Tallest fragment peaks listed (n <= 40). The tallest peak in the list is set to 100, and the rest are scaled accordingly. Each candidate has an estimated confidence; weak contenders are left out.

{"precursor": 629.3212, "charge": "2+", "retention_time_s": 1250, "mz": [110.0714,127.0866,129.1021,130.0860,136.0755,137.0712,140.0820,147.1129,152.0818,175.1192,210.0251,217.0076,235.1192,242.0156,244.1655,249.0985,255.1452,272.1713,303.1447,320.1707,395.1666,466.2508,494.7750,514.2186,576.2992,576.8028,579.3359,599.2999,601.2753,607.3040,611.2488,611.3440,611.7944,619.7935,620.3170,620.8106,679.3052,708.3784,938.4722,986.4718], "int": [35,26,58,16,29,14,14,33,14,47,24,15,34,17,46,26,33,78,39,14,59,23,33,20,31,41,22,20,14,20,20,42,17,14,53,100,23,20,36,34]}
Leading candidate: YRTEELGHPR
Chance of being right: 99%
PTMs: none
Calculated mass: 1256.6262 Da
Backbone bonds with an ion: 6 of 9
Protein: Inorganic pyrophosphatase 2, mitochondrial (Ppa2, Q91VM9)
Location: 30-39
Taxon: Mus musculus
Precursor neutral mass: 1256.628 Da
Termini: one end was not made by the enzyme
Order taken from the database: Y1-R2, T3-E4, G7-H8
Fragment ions:
- 110.07: immonium H
- 136.08: immonium Y
- 175.12: y1
- 235.12: internal HP
- 255.15: y2-NH3
- 272.17: y2
- 303.14: b2-NH3
- 320.17: b2
- 466.25: y4
- 579.34: y5
- 620.32: precursor-H2O++
- 620.81: precursor-NH3++
- 679.31: b5
- 708.38: y6
- 938.47: y8
- 986.47: b8

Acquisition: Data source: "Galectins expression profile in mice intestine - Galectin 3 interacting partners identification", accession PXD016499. Organism of origin: Mus musculus. Experimental condition: strain: C57BL/6; material: jejunum enterocytes. Proteolysis: trypsin. The technique used to fragment the peptides was HCD.